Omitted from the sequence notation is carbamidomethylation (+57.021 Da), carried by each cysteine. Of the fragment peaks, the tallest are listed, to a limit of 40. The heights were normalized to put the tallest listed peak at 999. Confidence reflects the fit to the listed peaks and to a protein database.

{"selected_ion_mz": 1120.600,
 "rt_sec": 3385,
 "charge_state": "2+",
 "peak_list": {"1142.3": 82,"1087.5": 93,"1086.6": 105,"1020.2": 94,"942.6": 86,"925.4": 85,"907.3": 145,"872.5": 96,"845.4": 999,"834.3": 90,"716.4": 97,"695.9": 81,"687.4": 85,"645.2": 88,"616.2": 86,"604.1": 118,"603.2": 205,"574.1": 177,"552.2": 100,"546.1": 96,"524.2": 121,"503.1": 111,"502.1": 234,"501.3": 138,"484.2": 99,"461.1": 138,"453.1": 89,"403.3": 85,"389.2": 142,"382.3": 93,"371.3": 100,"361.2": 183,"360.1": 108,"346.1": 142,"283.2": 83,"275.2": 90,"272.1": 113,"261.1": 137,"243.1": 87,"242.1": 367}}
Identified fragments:
- 242.1: b3
- 361.2: a4
- 389.2: b4
- 524.2: a5
- 552.2: b5
- 603.2: y7
- 716.4: y8
- 845.4: y17++
- 942.6: y10
Putative peptide: AAVFYPPNGLHMLLLGPTGSGK
Confidence: very likely, 90%
Formula: C104H162N26O27S
Calculated monoisotopic mass: 2239.1823 Da
Matched intensity: 41%
Bonds covered: 6 of 21
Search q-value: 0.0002
Neutral mass: 2239.185 Da
Residues the ladder does not order: A1-V3, P6-M12, G16-K22

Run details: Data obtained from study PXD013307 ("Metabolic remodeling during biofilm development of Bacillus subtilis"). Sample organism: Bacillus subtilis subsp. subtilis NCIB 3610 = ATCC 6051 = DSM 10. Conditions of this sample: strain: NCIB 3610; material: pellicle biofilm cells; time: 32 h. Digested with trypsin. Dissociation method: HCD. The fragment scans are low resolution (about ±0.5 m/z).